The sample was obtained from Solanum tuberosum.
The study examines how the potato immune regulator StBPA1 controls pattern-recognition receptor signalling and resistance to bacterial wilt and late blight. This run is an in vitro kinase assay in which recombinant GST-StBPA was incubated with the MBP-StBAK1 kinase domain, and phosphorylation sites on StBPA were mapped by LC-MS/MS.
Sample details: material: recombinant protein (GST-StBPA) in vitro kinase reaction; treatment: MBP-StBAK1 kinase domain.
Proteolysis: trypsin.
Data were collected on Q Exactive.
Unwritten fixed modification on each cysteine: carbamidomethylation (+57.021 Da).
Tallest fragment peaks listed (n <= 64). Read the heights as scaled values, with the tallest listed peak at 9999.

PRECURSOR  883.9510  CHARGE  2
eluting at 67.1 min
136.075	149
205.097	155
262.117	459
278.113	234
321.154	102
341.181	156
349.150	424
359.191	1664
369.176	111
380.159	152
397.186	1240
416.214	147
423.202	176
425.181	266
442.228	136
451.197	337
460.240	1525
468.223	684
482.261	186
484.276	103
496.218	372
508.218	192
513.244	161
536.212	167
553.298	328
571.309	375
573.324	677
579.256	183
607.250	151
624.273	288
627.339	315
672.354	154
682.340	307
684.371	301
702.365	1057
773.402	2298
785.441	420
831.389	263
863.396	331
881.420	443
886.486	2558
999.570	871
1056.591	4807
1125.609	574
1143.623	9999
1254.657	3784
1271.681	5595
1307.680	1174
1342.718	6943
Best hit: FGGYAQSGLLAEITPDK
ID confidence: firm
Modifications: none; Calculated mass: 1765.8887 Da; Error: -0.7 ppm; Intensity explained: 90%; Bonds covered: 13 of 16; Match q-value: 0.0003; Source protein: Maltose/maltodextrin-binding periplasmic protein (malE, P0AEX9); Taxon: Escherichia coli
Labelled peaks:
| m/z | ion |
|---|---|
| 1143.623 | y11 |
| 1342.718 | y13 |
| 1271.681 | y12 |
| 1056.591 | y10 |
| 1254.657 | y12-NH3 |
| 886.486 | y8 |
| 773.402 | y7 |
| 359.191 | y3 |
| 460.240 | y4 |
| 397.186 | a4 |
| 702.365 | y6 |
| 999.570 | y9 |
| 468.223 | a5 |
| 573.324 | y5 |
| 1125.609 | y11-H2O |
| 262.117 | b3 |
| 881.420 | b9 |
| 349.150 | internal GGYA |
| 496.218 | b5 |
| 863.396 | b9-H2O |
| 627.339 | y12-H2O++ |
| 624.273 | b6 |
| 425.181 | b4 |
| 278.113 | internal GGY |
| 341.181 | y3-H2O |
| 205.097 | b2 |
| 607.250 | b6-NH3 |
| 136.075 | immonium Y |
| 442.228 | y4-H2O |